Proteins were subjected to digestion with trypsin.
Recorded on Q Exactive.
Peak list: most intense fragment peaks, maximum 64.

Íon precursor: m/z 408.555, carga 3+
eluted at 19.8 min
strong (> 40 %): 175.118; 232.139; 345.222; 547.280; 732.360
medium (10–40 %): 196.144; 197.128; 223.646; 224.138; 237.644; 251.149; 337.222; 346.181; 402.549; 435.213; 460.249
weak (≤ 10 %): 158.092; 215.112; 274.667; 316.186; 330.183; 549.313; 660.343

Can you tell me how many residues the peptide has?
Length: 11 residues.

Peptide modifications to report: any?
Modifications to report: none.

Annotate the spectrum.
175.118 is y1, 232.139 is y2, 345.222 is y3, 460.249 is y4, 547.280 is y5, 732.360 is y7, 435.213 is y8²⁺, 549.313 is b5, 158.092 is y1-NH3, 215.112 is y2-NH3, 224.138 is b2-H2O, 337.222 is b3-H2O, 237.644 is b4-H2O²⁺, 660.343 is b6-NH3, 330.183 is b6-H2O²⁺, 402.549 is parent-H2O³⁺, 251.149 is internal IH

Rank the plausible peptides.
QIIHGQSDLGR [very high, 99%]

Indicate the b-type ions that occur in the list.
b5.